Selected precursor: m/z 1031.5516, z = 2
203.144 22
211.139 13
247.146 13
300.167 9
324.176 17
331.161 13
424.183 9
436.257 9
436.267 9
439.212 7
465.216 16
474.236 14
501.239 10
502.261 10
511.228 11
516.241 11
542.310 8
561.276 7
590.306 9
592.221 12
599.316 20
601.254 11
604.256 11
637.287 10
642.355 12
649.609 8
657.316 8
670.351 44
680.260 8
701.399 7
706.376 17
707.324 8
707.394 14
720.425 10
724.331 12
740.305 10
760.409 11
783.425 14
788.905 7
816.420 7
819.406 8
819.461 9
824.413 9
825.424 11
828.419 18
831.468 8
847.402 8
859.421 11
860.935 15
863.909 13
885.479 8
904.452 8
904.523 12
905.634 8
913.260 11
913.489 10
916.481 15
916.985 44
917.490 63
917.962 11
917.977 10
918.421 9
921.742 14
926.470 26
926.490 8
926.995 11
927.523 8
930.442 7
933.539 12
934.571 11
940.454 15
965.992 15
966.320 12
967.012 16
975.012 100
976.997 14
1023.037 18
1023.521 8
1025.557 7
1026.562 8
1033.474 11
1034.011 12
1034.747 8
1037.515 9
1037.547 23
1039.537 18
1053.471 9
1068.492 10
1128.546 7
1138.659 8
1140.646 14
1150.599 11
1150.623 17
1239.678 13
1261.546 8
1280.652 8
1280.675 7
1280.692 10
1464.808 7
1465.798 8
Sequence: LPPQYALELLTVYAWER 99%
PTMs: none; Mass error: -2.4 ppm; Explained intensity: 32%; Backbone bonds with an ion: 12 of 16; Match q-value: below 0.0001; Residues the ladder does not order: P3-Q4, A14-R17
Fragment matches: 436.257 b4, 561.276 y4, 599.316 b5, 642.355 a6, 670.351 b6, 707.324 y5-NH3, 724.331 y5, 783.425 b7, 917.490 y15-H2O(2+), 917.977 y15-NH3(2+), 926.490 y15(2+), 926.995 y15(2+) M+1, 965.992 y16-H2O(2+), 975.012 y16(2+), 1023.037 p-NH3(2+), 1025.557 b9, 1026.562 b9 M+1, 1037.547 y8, 1138.659 b10, 1150.623 y9, 1239.678 b11

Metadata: The sample material stems from Homo sapiens. Conditions of this sample: material: esophagogastric junction tissue. Digestion enzyme: trypsin. MS instrument: autoflex.